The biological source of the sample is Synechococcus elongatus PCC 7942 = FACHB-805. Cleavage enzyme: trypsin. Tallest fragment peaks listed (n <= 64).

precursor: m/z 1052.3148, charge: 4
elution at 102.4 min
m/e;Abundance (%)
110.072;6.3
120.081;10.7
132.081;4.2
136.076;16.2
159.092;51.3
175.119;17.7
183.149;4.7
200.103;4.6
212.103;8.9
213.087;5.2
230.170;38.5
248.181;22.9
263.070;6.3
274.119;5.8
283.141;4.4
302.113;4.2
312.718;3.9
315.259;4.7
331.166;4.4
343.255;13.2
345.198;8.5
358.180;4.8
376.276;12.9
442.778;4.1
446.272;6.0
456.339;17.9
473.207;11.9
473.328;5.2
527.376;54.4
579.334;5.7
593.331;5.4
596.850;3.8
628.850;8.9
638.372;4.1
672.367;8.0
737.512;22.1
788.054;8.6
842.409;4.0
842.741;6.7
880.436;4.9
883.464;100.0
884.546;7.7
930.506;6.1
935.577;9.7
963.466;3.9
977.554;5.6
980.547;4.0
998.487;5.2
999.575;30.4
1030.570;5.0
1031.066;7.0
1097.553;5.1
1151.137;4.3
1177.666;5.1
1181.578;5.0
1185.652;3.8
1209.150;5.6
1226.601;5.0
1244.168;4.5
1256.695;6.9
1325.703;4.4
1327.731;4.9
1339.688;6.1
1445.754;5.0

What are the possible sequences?
[TMT6plex]-LIAPLM[Oxidation]DWAAQTYADQLTVYK[TMT6plex]LEVDPNPETVAR
Conf.: 99%
Next best: none in contention

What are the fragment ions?
136.076 -> imm(Y), 159.092 -> imm(W), 175.119 -> y1, 200.103 -> internal AQ, 212.103 -> internal PN, 213.087 -> internal DP, 230.170 -> whole tag, 263.070 -> internal M[Oxidation]D, 274.119 -> internal DW-CO, 302.113 -> internal DW, 315.259 -> a1, 343.255 -> b1, 358.180 -> internal PLM[Oxidation], 446.272 -> y4, 456.339 -> b2, 473.207 -> internal PLM[Oxidation]D, 527.376 -> b3, 672.367 -> y6, 737.512 -> b5, 883.464 -> y8, 884.546 -> b6, 930.506 -> y14 2+, 935.577 -> b7-CH4SO, 998.487 -> y9, 999.575 -> b7, 1030.570 -> y16 2+, 1031.066 -> y16 2+ M+1, 1097.553 -> y10, 1151.137 -> y18 2+, 1185.652 -> b8, 1226.601 -> y11, 1244.168 -> y20 2+, 1256.695 -> b9, 1325.703 -> y21 2+, 1327.731 -> b10, 1339.688 -> y12